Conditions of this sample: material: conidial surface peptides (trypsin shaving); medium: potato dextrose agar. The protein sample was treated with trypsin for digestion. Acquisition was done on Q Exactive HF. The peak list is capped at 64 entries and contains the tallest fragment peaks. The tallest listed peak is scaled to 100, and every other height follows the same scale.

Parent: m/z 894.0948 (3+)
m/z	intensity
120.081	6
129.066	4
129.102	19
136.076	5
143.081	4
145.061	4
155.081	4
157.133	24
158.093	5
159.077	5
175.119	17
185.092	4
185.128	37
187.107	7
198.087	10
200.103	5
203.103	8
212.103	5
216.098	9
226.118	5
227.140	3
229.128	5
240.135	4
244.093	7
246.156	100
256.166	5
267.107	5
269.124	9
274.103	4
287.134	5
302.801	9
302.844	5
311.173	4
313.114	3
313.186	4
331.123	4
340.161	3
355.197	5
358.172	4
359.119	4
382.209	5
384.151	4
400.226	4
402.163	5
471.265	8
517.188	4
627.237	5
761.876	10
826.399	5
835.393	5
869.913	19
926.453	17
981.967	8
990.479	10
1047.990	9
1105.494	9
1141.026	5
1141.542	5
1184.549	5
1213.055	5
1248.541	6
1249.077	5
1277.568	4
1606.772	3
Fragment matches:
175.119 y1 +R
246.156 y2 +A
835.393 y8
761.876 y14 2+
826.399 y15 2+ +E
869.913 y16 2+ +S
926.453 y17 2+ +L
990.479 y18 2+ +Q
1047.990 y19 2+ +D
1141.026 y21 2+ +AD
1184.549 y22 2+ +S
1213.055 y23 2+ +G
185.128 b2 +LA
256.166 b3 +A
313.186 b4 +G
400.226 b5 +S
158.093 y1-NH3
229.128 y2-NH3
287.134 y5-NH3 2+
981.967 y18-NH3 2+
382.209 b5-H2O
157.133 a2
129.066 internal-AG
143.081 internal-AA
145.061 internal-GS
159.077 internal-SA
185.092 internal-TT-H2O
198.087 internal-AGS-H2O
200.103 internal-AAG
203.103 internal-TT
216.098 internal-AGS
244.093 internal-DQ
274.103 internal-SAD
331.123 internal-GSAD
359.119 internal-DDQ
Proposed sequence: LAAGSADDQLSESTETLRGSTTQDAR (confident, 99%)
Modifications: none
Chemical formula: C106H178N34O47
Explained intensity: 70%
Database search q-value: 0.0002
Measured neutral mass: 2679.263 Da
Stretches of unproven order: L1-A2, A6-D7, S13-R18, G19-D24